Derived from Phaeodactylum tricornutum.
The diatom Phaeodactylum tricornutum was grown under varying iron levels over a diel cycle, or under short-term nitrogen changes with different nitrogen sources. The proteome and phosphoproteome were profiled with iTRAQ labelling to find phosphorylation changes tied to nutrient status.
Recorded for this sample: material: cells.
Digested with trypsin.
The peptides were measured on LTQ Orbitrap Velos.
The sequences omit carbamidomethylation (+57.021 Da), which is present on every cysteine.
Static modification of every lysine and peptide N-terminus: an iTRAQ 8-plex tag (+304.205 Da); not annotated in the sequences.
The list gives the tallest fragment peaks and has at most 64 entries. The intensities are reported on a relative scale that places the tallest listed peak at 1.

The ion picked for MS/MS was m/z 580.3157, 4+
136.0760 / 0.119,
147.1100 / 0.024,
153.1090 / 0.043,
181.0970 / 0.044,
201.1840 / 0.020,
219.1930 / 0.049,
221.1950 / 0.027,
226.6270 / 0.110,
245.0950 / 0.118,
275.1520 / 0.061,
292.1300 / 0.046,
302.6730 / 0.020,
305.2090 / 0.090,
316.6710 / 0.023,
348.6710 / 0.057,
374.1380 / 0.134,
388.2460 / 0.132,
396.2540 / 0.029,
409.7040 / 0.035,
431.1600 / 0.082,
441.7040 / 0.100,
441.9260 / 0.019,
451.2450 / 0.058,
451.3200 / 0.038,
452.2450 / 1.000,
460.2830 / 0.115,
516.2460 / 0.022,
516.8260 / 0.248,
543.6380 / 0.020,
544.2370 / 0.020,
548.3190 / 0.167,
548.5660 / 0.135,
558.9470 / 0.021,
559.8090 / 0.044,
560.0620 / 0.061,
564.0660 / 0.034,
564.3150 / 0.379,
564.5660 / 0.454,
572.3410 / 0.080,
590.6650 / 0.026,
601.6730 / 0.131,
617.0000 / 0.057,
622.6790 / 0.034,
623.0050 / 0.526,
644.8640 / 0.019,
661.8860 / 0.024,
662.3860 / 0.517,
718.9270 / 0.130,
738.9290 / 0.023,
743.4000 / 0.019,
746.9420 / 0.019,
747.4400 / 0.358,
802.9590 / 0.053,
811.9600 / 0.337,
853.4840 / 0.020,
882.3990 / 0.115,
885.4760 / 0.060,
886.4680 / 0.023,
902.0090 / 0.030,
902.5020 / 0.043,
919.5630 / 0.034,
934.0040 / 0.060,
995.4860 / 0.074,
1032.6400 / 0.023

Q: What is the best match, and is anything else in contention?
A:
- M[Oxidation]PM[Oxidation]EGLYQIQSRPK (prob. 99%)

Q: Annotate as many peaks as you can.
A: Imm-Y 136.0760 | internal-PM[Oxidation] 245.0950 | internal-YQ 292.1300 | internal-PM[Oxidation]E 374.1380 | y4++ 396.2540 | internal-PM[Oxidation]EG 431.1600 | y8+++ 441.9260 | y1+ 451.3200 | b1+ 452.2450 | y5++ 460.2830 | y6++ 516.8260 | parent-CH4SO++++ 564.3150 | parent-CH4SO++++ 13C 564.5660 | y7-NH3++ 572.3410 | y13+++ 623.0050 | y8++ 662.3860 | y9++ 718.9270 | y10-NH3++ 738.9290 | y10++ 747.4400 | y11-H2O++ 802.9590 | y11++ 811.9600 | y12-CH4SO++ 853.4840 | b5+ 882.3990 | y12++ 885.4760 | y13-CH4SO++ 902.0090 | y5+ 919.5630 | y13++ 934.0040 | b6+ 995.4860 | y6+ 1032.6400